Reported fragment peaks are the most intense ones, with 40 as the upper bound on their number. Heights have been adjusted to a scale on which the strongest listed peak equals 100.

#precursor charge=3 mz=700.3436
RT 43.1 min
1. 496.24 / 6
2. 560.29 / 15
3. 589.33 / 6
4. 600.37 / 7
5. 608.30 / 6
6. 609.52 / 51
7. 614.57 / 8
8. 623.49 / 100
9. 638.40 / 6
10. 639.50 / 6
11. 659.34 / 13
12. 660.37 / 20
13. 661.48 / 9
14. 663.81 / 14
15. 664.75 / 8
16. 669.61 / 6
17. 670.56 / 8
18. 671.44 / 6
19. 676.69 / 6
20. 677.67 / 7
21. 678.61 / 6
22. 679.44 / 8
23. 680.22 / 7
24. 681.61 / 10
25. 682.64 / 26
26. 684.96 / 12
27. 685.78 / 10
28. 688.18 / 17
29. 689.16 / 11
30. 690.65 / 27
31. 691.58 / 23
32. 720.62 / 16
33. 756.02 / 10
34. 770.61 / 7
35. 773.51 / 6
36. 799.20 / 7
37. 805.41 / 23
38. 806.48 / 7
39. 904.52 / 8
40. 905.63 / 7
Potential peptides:
* KVWLDPNETNEIANANS[+27.9949]R: very low
Ion assignments: 589.33: y5; 660.37: y6; 773.51: y7; 623.49: y11++; 663.81: b11++; 756.02: b13++; 720.62: b12++ or y13-H2O++; 661.48: y6 13C

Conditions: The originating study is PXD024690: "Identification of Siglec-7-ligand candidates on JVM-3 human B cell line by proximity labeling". Derived from Homo sapiens. Experimental condition: strain: JVM-3; material: cells; treatment: Siglec-7(R124A)-Fc binding-deficient control bait; extract: streptavidin pull-down of proximity-biotinylated proteins. The protein sample was treated with trypsin for digestion. Fragmentation by CID; spectra measured on LTQ Orbitrap Elite. Fragment m/z values are accurate only to about 0.5.